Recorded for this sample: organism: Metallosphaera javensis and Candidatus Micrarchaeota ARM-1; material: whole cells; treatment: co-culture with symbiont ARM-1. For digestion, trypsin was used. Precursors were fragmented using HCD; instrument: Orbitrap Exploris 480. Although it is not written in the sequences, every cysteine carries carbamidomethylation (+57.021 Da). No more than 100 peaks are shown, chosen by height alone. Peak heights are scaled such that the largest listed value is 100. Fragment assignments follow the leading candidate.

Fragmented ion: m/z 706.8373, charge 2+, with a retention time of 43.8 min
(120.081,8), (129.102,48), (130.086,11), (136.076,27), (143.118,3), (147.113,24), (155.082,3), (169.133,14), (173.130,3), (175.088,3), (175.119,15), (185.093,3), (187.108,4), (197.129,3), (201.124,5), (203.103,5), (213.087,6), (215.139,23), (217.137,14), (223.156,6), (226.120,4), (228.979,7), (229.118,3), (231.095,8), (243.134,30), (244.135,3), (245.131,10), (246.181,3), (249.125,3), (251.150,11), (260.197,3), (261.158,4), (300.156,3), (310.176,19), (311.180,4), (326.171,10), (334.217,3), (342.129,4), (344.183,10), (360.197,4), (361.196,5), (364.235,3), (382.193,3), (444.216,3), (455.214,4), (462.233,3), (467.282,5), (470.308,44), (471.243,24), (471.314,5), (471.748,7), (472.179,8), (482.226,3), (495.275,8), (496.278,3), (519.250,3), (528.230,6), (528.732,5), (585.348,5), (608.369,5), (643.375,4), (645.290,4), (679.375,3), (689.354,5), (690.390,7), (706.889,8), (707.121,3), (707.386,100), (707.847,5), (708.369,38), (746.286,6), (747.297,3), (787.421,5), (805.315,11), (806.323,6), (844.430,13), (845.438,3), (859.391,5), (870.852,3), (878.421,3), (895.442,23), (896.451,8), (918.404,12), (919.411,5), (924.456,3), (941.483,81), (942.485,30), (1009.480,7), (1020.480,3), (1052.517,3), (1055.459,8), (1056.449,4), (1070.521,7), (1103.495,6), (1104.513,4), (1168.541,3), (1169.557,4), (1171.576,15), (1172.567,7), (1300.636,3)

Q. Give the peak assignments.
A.
m/z 129.102: y1-H2O
m/z 130.086: y1-NH3
m/z 136.076: immonium Y
m/z 147.113: y1
m/z 217.137: a2
m/z 245.131: b2
m/z 310.176: y2
m/z 311.180: y2 iso1
m/z 364.235: int LHI
m/z 382.193: int MLH
m/z 467.282: a4
m/z 482.226: y4
m/z 495.275: b4
m/z 496.278: b4 iso1
m/z 528.230: y8++
m/z 528.732: y8++ iso1
m/z 608.369: b5
m/z 645.290: y5
m/z 805.315: y6
m/z 806.323: y6 iso1
m/z 918.404: y7
m/z 919.411: y7 iso1
m/z 1055.459: y8
m/z 1103.495: b9
m/z 1168.541: y9

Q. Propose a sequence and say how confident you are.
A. LMLHICYGDYK
Assignment confidence: 99%

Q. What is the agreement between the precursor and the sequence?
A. Calculation gives m/z 706.8387, hence an error of -2.0 ppm.

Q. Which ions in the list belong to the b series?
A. b2, b4, b5 and b9.

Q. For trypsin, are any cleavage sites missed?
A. None present.